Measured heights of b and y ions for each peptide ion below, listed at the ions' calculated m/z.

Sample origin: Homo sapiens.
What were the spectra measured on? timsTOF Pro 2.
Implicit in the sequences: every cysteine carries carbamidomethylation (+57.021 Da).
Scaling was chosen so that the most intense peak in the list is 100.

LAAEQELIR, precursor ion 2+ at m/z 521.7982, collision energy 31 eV
* 256.166 37 = b(3)+
* 401.287 37 = y(3)+
* 513.267 53 = b(5)+
* 530.330 23 = y(4)+
* 642.309 52 = b(6)+
* 658.388 46 = y(5)+
* 755.393 32 = b(7)+
* 787.431 21 = y(6)+
* 858.468 100 = y(7)+
* 929.505 31 = y(8)+

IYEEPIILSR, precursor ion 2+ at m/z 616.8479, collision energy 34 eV
* 277.155 34 = b(2)+
* 375.235 30 = y(3)+
* 406.197 32 = b(3)+
* 488.319 25 = y(4)+
* 535.240 22 = b(4)+
* 601.403 20 = y(5)+
* 698.456 100 = y(6)+
* 745.377 31 = b(6)+
* 827.499 75 = y(7)+
* 956.541 43 = y(8)+
* 1119.604 35 = y(9)+

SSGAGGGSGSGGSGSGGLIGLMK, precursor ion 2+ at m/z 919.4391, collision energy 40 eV
* 278.153 44 = y(2)+
* 303.130 100 = b(4)+
* 391.237 78 = y(3)+
* 417.173 86 = b(6)+
* 448.259 78 = y(4)+
* 561.226 52 = b(8)+
* 561.343 61 = y(5)+
* 618.248 67 = b(9)+
* 674.427 63 = y(6)+
* 705.280 40 = b(10)+
* 731.448 27 = y(7)+
* 762.301 46 = b(11)+
* 788.470 37 = y(8)+
* 819.323 63 = b(12)+
* 906.355 22 = b(13)+
* 932.523 25 = y(10)+
* 1019.555 38 = y(11)+
* 1076.577 36 = y(12)+
* 1133.598 40 = y(13)+
* 1220.630 36 = y(14)+
* 1277.535 40 = b(18)+
* 1277.652 37 = y(15)+
* 1364.684 67 = y(16)+
* 1421.705 23 = y(17)+
* 1447.641 35 = b(20)+

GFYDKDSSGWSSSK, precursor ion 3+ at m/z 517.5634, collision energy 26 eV
* 408.209 37 = y(4)+
* 534.751 38 = y(10)++
* 592.265 36 = y(11)++
* 594.288 13 = y(5)+
* 651.310 42 = y(6)+
* 673.797 100 = y(12)++
* 726.309 12 = b(6)+
* 738.342 19 = y(7)+
* 747.331 27 = y(13)++
* 813.341 27 = b(7)+
* 825.374 10 = y(8)+
* 900.373 4 = b(8)+
* 940.401 19 = y(9)+
* 957.395 5 = b(9)+

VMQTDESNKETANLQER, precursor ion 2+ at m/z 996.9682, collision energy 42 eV
* 575.249 100 = b(5)+
* 659.347 60 = y(5)+
* 730.384 47 = y(6)+
* 831.432 60 = y(7)+
* 905.367 30 = b(8)+
* 1088.569 55 = y(9)+
* 1418.687 72 = y(12)+

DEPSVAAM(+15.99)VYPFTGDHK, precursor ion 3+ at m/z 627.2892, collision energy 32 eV
* 401.198 71 = y(7)++
* 557.268 43 = y(5)+
* 599.267 54 = b(6)+
* 605.782 67 = y(10)++
* 704.336 84 = y(6)+
* 769.869 64 = y(14)++
* 801.389 100 = y(7)+
* 817.340 44 = b(8)+
* 818.395 70 = y(15)++
* 964.452 66 = y(8)+
* 1063.521 41 = y(9)+
* 1281.593 43 = y(11)+